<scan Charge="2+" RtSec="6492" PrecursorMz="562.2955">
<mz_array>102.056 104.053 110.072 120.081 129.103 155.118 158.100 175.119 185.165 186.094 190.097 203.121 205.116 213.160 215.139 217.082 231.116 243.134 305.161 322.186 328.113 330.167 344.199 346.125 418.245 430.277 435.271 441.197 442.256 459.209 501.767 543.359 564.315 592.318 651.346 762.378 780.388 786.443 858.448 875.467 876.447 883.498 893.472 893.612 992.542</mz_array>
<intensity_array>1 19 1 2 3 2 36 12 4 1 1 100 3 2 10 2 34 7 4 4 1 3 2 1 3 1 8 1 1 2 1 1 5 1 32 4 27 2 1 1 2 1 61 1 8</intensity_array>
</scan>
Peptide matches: {"MVLESELFR": "99%"}
Mods: none
Theoretical neutral mass: 1122.5743 Da
Share of listed intensity explained: 86%
Marked peaks: 102.056 is immonium E; 104.053 is immonium M; 120.081 is immonium F; 175.119 is y1; 185.165 is internal-VL-CO; 203.121 is a2; 213.160 is internal-VL; 215.139 is internal-LE-CO; 217.082 is internal-ES; 231.116 is b2; 243.134 is internal-LE; 305.161 is y2-NH3; 322.186 is y2; 328.113 is internal-ESE-H2O; 330.167 is internal-LES; 344.199 is b3; 346.125 is internal-ESE; 418.245 is y3-NH3; 435.271 is y3; 459.209 is internal-LESE; 564.315 is y4; 651.346 is y5; 762.378 is y6-H2O; 780.388 is y6; 875.467 is y7-H2O; 876.447 is y7-NH3; 893.472 is y7; 992.542 is y8
Probable second peptide in the scan: GVAVHGAPLPGADLAALR [z=3] - 430.277 is y4; 543.359 is y5; 592.318 is b7; 786.443 is y8; 883.498 is y9

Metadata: The material is from Chlamydomonas reinhardtii. Proteins were subjected to digestion with trypsin. For these measurements the instrument was Q Exactive HF and fragmentation was done by HCD.